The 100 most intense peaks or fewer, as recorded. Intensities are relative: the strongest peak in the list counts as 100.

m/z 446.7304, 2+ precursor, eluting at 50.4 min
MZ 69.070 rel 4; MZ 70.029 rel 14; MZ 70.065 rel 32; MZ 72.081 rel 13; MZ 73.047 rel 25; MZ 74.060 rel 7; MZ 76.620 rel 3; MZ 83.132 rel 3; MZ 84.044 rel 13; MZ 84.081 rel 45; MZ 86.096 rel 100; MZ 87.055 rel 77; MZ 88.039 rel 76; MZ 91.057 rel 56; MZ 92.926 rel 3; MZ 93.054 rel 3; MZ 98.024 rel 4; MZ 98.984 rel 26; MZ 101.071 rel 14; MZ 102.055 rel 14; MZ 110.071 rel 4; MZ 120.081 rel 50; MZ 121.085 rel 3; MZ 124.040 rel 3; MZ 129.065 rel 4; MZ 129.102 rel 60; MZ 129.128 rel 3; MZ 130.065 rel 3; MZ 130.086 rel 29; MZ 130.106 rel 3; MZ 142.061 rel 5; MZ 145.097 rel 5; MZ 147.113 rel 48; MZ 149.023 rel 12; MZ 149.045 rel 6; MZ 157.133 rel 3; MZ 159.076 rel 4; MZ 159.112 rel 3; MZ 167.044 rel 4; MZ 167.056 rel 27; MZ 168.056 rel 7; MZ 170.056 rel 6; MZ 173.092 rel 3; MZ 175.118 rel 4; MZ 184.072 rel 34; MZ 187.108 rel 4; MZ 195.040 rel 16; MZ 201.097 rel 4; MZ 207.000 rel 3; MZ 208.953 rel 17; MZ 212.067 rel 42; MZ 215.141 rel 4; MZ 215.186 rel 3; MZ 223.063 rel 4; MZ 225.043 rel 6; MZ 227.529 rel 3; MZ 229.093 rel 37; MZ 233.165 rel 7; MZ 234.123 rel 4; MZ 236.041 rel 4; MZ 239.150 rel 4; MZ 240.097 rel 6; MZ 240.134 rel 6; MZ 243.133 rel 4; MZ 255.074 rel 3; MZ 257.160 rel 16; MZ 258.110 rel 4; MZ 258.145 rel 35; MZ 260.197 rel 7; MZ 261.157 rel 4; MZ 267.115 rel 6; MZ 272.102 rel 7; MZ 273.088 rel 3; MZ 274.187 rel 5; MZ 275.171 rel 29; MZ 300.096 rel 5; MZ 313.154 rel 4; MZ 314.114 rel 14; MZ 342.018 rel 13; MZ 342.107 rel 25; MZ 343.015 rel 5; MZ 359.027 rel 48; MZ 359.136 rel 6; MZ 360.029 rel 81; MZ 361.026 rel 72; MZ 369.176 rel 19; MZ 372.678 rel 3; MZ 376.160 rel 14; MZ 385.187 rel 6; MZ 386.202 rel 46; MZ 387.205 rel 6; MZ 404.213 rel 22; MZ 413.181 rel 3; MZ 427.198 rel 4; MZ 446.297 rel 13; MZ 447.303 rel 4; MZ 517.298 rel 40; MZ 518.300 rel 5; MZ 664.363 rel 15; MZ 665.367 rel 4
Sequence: NNFLEQK - high, 98%
Modified residues: none | Precursor error: +1.4 ppm | Share of listed intensity explained: 47% | Source protein: Bifunctional DNA-directed RNA polymerase subunit beta-beta' (rpoBC, O25806) | Location: 1044-1050
What each peak is: 84.044 (immonium E-H2O); 84.081 (immonium K-NH3); 86.096 (immonium L/I); 87.055 (a_1); 101.071 (immonium Q); 102.055 (immonium E); 120.081 (immonium F); 121.085 (immonium F 13C); 129.102 (y_1-H2O); 130.086 (y_1-NH3); 147.113 (y_1); 201.097 (a_2); 212.067 (b_2-NH3); 229.093 (b_2); 257.160 (y_2-H2O); 258.145 (y_2-NH3); 275.171 (y_2); 359.136 (b_3-NH3); 376.160 (b_3); 386.202 (y_3-H2O); 387.205 (y_3-H2O 13C); 404.213 (y_3); 517.298 (y_4); 518.300 (y_4 13C); 664.363 (y_5); 665.367 (y_5 13C)

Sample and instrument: The sample: organism: Helicobacter pylori. Cleavage enzyme: trypsin.